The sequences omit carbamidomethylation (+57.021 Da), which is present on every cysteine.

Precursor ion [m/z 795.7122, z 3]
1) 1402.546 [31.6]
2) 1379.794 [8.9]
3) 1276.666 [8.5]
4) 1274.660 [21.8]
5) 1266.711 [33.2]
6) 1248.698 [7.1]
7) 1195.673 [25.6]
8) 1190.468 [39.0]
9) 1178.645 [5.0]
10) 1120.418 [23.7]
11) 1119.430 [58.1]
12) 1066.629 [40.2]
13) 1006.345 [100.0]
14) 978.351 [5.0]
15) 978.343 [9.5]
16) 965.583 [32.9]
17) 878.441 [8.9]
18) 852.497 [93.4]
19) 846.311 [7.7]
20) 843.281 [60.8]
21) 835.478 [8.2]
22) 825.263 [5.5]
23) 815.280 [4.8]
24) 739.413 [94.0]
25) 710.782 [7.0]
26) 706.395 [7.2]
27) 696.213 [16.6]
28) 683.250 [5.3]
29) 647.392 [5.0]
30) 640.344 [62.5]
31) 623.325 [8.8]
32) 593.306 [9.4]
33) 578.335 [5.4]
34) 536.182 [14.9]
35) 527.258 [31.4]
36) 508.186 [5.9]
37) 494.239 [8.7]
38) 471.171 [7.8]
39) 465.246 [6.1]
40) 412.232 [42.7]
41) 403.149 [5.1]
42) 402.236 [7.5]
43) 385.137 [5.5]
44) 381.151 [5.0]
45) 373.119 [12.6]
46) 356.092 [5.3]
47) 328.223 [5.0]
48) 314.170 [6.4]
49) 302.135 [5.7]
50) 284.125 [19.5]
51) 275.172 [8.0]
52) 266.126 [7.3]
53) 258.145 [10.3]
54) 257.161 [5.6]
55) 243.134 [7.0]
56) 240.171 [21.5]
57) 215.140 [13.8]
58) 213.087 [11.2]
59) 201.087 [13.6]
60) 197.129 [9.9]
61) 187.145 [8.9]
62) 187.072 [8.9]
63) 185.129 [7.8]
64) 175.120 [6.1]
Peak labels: y2 = 275.172; y3 = 412.232; y4 = 527.258; y5 = 640.344; y6 = 739.413; y7 = 852.497; y8 = 965.583; y9 = 1066.629; y10 = 1195.673; y11 = 1266.711; y12 = 1379.794; b3 = 373.119; b4 = 536.182; b5 = 696.213; b6 = 843.281; b7 = 1006.345; b8 = 1119.430; b9 = 1190.468; y2-18 = 257.161; y2-17 = 258.145; y10-17 = 1178.645; y11-18 = 1248.698; b11-18 = 1402.546; a4 = 508.186; a7 = 978.351; LA internal = 185.129; TL-28 internal = 187.145; TL-18 internal = 197.129; AE internal = 201.087; PD internal = 213.087; TL internal = 215.140; HQ internal = 266.126; AET-18 internal = 284.125; AET internal = 302.135; LAE internal = 314.170; TLL internal = 328.223; DHQ internal = 381.151; VIDH internal = 465.246; YCF internal = 471.171; IDHQ internal = 494.239; PDYCF internal = 683.250; PDYCFY internal = 846.311
Best hit: CPDYCFYLAETLLVIDHQK (good)
Mods: only the fixed ones; Chemical formula: C108H161N25O32S2; Monoisotopic mass: 2384.1181 Da; Matched intensity: 83%; Precursor neutral mass: 2384.115 Da; Order not fixed by the main ion series: C1-D3, Q18-K19

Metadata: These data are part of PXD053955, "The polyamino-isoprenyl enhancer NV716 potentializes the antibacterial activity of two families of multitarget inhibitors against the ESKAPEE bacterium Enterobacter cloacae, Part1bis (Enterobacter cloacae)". organism=Enterobacter cloacae. Sample details: strain: ATCC 23355; material: cell lysate; extract: streptavidin enrichment of click-labelled proteins. Protein cleavage by trypsin. Acquisition instrument: Q Exactive Plus. Fragment peaks have been charge-reduced to 1+ wherever their charge could be determined.